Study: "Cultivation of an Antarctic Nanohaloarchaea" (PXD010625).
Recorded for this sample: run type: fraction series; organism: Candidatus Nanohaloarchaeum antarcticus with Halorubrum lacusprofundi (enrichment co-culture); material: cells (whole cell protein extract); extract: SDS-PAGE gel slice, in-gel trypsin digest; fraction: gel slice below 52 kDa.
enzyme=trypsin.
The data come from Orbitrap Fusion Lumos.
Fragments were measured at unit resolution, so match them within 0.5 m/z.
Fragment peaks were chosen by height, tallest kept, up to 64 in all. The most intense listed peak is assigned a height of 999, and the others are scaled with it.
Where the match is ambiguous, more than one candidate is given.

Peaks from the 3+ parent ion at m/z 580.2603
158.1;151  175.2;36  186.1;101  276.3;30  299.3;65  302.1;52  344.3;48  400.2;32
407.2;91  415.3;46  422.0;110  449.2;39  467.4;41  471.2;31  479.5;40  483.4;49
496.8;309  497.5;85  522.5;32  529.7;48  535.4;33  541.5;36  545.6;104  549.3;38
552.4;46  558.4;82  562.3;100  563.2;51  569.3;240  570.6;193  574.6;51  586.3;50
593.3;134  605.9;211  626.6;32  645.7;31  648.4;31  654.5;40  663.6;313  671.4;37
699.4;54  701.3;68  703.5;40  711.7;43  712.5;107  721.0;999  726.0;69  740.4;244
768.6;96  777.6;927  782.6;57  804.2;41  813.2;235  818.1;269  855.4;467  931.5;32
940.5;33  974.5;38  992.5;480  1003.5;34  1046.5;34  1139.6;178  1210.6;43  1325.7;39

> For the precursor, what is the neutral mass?
The calculation (m/z − 1.00728) × 3 returns 1737.759 Da.

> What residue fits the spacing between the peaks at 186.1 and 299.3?
Observed 113.2, residue mass 113.1, matched to leucine or isoleucine (L/I).

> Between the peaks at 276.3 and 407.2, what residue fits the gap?
The two peaks differ by 130.9; this matches methionine (M), residue mass 131.0.

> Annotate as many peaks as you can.
175.2 = y1 +R, 276.3 = y2 +T, 407.2 = y3 +M, 593.3 = y4 +W, 740.4 = y5 +F, 855.4 = y6 +D, 992.5 = y7 +H, 496.8 = y7++, 1139.6 = y8 +F, 570.6 = y8++, 1210.6 = y9 +A, 605.9 = y9++, 1325.7 = y10 +D, 663.6 = y10++, 721.0 = y11++ +D, 777.6 = y12++ +L, 813.2 = y13++ +A, 186.1 = b2 +NA, 299.3 = b3 +L, 974.5 = y7-H2O, 768.6 = y12-H2O++, 158.1 = a2 or y1-NH3

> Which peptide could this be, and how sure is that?
NALDDAFHDFWMTR
How sure: 99%

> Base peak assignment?
Identity of m/z 721.0: y11++ - the last 11 residues (DDAFHDFWMTR), charge 2+.